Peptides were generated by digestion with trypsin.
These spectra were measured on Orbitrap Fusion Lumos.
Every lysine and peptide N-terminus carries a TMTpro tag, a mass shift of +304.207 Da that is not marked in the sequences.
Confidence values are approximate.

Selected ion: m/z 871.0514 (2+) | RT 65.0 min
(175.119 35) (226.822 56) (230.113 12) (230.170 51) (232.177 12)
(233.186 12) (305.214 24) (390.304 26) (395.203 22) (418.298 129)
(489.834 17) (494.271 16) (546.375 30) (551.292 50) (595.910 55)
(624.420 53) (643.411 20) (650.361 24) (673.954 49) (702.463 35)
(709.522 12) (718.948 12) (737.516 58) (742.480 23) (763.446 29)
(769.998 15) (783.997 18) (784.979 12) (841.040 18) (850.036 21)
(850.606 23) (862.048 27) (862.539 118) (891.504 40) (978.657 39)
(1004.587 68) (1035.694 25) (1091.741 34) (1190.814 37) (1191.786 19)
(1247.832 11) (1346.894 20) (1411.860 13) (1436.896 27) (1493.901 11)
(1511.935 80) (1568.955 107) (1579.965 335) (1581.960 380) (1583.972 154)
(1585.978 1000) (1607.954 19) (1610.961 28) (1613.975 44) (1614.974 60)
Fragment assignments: 175.119 [y1] | 395.203 [y3] | 494.271 [y4] | 551.292 [y5] | 650.361 [y6] | 763.446 [y7] | 891.504 [y8] | 1004.587 [y9] | 737.516 [b1] | 850.606 [b2] | 978.657 [b3] | 1091.741 [b4] | 1190.814 [b5] | 595.910 [b5^2] | 1247.832 [b6] | 624.420 [b6^2] | 1346.894 [b7] | 673.954 [b7^2] | 702.463 [b8^2] | 783.997 [b9^2] | 709.522 [a1] | 862.048 [parent-H2O^2] | 862.539 [parent-NH3^2] | 305.214 [whole tag]
Candidate peptides:
1) KLQLVGVGYR	near certain, 99%
PTMs: only the fixed ones
Monoisotopic mass: 1740.0907 Da
Intensity explained: 24%
Backbone bonds with an ion: 9 of 9
Residues whose order the peaks leave open: none